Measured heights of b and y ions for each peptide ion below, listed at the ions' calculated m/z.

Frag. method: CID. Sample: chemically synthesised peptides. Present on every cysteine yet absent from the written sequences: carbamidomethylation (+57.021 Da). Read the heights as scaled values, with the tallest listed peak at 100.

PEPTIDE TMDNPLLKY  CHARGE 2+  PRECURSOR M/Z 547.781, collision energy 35
182.081  17 y1
233.095  19 b2
310.176  42 y2
317.202  1 y5^2
348.122  9 b3
374.224  1 y6^2
423.260  15 y3
431.737  1 y7^2
457.244  21 b8^2
462.165  9 b4
497.257  7 y8^2
536.344  3 y4
559.218  1 b5
633.397  20 y5
672.302  11 b6
747.440  19 y6
785.386  44 b7
862.467  100 y7
913.481  32 b8
993.507  2 y8

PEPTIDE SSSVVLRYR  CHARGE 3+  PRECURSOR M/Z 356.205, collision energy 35
175.071  10 b2
175.119  10 y1
247.645  1 y3^2
262.103  1 b3
304.187  1 y4^2
338.182  6 y2
353.722  1 y5^2
361.172  1 b4
365.216  1 b7^2
403.256  6 y6^2
446.748  100 b8^2
446.772  100 y7^2
460.240  1 b5
490.288  12 y8^2
494.283  1 y3
573.324  1 b6
607.367  1 y4
729.425  1 b7

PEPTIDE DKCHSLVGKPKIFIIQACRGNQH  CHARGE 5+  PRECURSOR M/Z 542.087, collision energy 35
156.077  7 y1
181.078  1 b4^3
199.593  3 y3^2
210.088  2 b5^3
228.104  1 y4^2
244.129  4 b2
271.113  7 b4^2
281.461  3 y7^3
284.135  2 y2
299.813  5 b8^3
306.154  5 y5^2
314.629  22 b5^2
324.147  1 y8^3
342.511  1 b9^3
371.171  31 b6^2
386.169  5 y6^2
398.178  19 y3
399.537  9 y10^3
404.160  5 b3
417.561  42 b11^3
420.705  17 b7^2
421.688  18 y7^2
449.216  35 b8^2
455.200  16 y4
455.255  16 b12^3
485.717  27 y8^2
504.278  14 b13^3
513.263  14 b9^2
541.973  1 b14^3
561.303  14 y14^3
561.790  24 b10^2
579.668  28 b15^3
598.801  64 y10^2
604.002  10 y15^3
611.301  32 y5
622.354  5 b16^3
625.837  27 b11^2
628.251  12 b5
646.033  6 b17^3
672.336  100 y11^2
682.379  15 b12^2
699.376  3 b18^3
722.737  37 y19^3
728.878  69 y12^2
741.335  8 b6
751.410  1 b19^3
755.914  7 b13^2
768.423  2 y20^3
770.417  16 b20^3
771.331  10 y6
792.925  3 y13^2
812.456  13 b14^2
840.403  6 b7
841.451  50 y14^2
842.369  26 y7
868.998  4 b15^2
897.425  7 b8
933.027  1 b16^2
934.010  6 y16^2
968.545  1 b17^2
970.427  6 y8
1025.520  3 b9
1048.561  1 b18^2
1083.511  3 y9
1083.602  3 y19^2
1122.572  1 b10
1126.611  1 b19^2
1196.595  1 y10
1276.173  1 b22^2
1343.664  1 y11
1456.748  1 y12

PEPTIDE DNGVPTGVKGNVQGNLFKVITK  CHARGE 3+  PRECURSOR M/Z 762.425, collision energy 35
230.077  32 b2
248.160  5 y2
287.099  100 b3
361.245  6 y3
368.242  25 y6^2
386.167  85 b4
424.784  3 y7^2
460.313  11 y4
463.241  3 b10^2
483.220  9 b5
510.316  13 y9^2
520.262  1 b11^2
569.796  2 b12^2
574.345  17 y10^2
584.267  9 b6
588.408  9 y5
641.289  17 b7
662.336  5 b14^2
680.901  24 y12^2
709.412  18 y13^2
719.358  9 b15^2
735.476  61 y6
740.357  21 b8
773.459  28 y14^2
775.900  10 b16^2
822.993  40 y15^2
848.560  15 y7
849.434  7 b17^2
851.504  58 y16^2
868.452  5 b9
913.481  14 b18^2
925.474  5 b10
962.603  5 y8
963.016  5 b19^2
1000.089  14 y19^2
1019.558  40 b20^2
1019.625  40 y9
1039.517  5 b11
1085.621  2 y21^2
1138.585  10 b12
1147.683  8 y10
1266.644  3 b13
1323.665  2 b14
1360.795  2 y12
1417.816  7 y13
1437.708  1 b15
1545.911  1 y14
1550.792  1 b16
1825.956  1 b18

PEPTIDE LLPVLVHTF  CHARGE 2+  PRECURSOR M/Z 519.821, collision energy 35
166.086  1 y1
227.175  8 b2
252.134  1 y4^2
267.134  1 y2
324.228  1 b3
358.211  1 y6^2
386.758  1 b7^2
404.193  2 y3
406.737  100 y7^2
423.297  2 b4
437.281  2 b8^2
463.279  2 y8^2
503.261  3 y4
536.381  2 b5
616.345  2 y5
635.449  2 b6
715.414  1 y6
772.508  1 b7
812.466  24 y7
873.556  1 b8
925.551  1 y8

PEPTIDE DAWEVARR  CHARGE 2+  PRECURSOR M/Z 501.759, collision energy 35
175.119  6 y1
187.071  2 b2
251.166  5 y4^2
315.688  5 y5^2
331.220  1 y2
373.151  4 b3
402.257  2 y3
408.727  8 y6^2
444.246  100 y7^2
601.262  1 b5
630.368  2 y5
672.299  1 b6
816.448  1 y6
828.400  9 b7

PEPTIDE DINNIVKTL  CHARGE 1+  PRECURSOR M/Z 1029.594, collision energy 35
343.161  3 b3
361.245  6 y3
457.204  14 b4
460.313  8 y4
570.288  46 b5
573.397  2 y5
669.357  31 b6
687.440  5 y6
797.452  6 b7
801.483  5 y7
898.499  100 b8
914.567  15 y8

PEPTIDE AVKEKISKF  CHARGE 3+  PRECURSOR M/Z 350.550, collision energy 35
147.594  1 y2^2
150.108  1 b3^2
166.086  7 y1
171.113  13 b2
247.652  16 y4^2
278.676  3 b5^2
294.181  2 y2
299.208  2 b3
311.700  11 y5^2
335.218  15 b6^2
376.221  3 y6^2
378.734  1 b7^2
381.213  20 y3
428.250  5 b4
440.269  100 y7^2
442.782  16 b8^2
489.803  27 y8^2
494.297  10 y4
556.345  9 b5
622.392  1 y5
669.429  1 b6
751.435  2 y6
756.461  1 b7

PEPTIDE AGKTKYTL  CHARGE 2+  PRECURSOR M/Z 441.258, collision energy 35
129.066  20 b2
132.102  6 y1
233.150  30 y2
257.161  14 b3
313.181  1 y5^2
325.187  5 b6^2
358.208  26 b4
375.711  100 b7^2
377.229  60 y6^2
396.213  21 y3
405.740  70 y7^2
486.303  21 b5
524.308  17 y4
625.356  84 y5
649.367  30 b6
750.414  24 b7
753.451  8 y6
810.472  4 y7

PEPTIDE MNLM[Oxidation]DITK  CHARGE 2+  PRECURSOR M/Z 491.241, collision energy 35
147.113  6 y1
246.091  42 b2
248.160  17 y2
312.157  3 y5^2
359.175  16 b3
361.245  20 y3
368.699  9 y6^2
425.721  8 y7^2
476.271  29 y4
506.210  6 b4
621.237  14 b5
623.307  43 y5
734.321  9 b6
736.391  100 y6
835.369  10 b7
850.434  56 y7

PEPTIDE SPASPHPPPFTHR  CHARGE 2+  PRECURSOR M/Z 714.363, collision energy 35
256.129  1 b3
312.178  1 y2
343.161  2 b4
377.703  2 y6^2
386.193  1 b8^2
413.226  2 y3
426.230  8 y7^2
440.214  2 b5
494.759  16 y8^2
508.253  1 b10^2
543.286  10 y9^2
558.777  1 b11^2
560.294  5 y4
577.273  22 b6
586.802  24 y10^2
622.320  8 y11^2
627.307  1 b12^2
657.347  4 y5
670.847  4 y12^2
674.326  4 b7
754.399  10 y6
771.378  1 b8
851.452  100 y7
868.431  1 b9
988.511  5 y8
1015.500  1 b10
1085.564  11 y9
1116.547  1 b11
1172.596  5 y10
1243.633  1 y11
1253.606  3 b12

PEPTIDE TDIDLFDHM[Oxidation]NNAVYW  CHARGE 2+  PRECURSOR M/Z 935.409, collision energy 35
330.166  1 b3
368.160  43 y2
445.193  2 b4
467.229  3 y3
479.219  1 b8^2
538.266  2 y4
552.737  1 b9^2
558.277  1 b5
652.309  2 y5
666.780  2 b11^2
702.298  13 b12^2
705.345  1 b6
713.316  1 y11^2
751.833  31 b13^2
766.352  1 y6
770.830  1 y12^2
820.372  2 b7
827.372  1 y13^2
833.364  66 b14^2
913.387  1 y7
957.431  1 b8
1050.446  2 y8
1104.467  1 b9
1165.473  3 y9
1218.510  4 b10
1312.542  2 y10
1332.552  5 b11
1403.590  14 b12
1425.626  1 y11
1502.658  100 b13
1540.653  1 y12
1653.737  1 y13
1665.721  2 b14

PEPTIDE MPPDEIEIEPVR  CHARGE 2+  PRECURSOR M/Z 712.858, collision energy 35
229.101  3 b2
274.187  1 y2
326.153  1 b3
371.240  10 y3
428.250  1 y7^2
441.180  2 b4
492.772  1 y8^2
500.283  12 y4
550.285  1 y9^2
570.223  6 b5
598.812  30 y10^2
613.367  10 y5
647.338  100 y11^2
683.307  9 b6
742.409  17 y6
812.349  5 b7
855.493  12 y7
925.434  8 b8
984.536  7 y8
1054.476  7 b9
1099.563  4 y9
1151.529  1 b10
1196.616  61 y10
1250.597  2 b11
1293.668  5 y11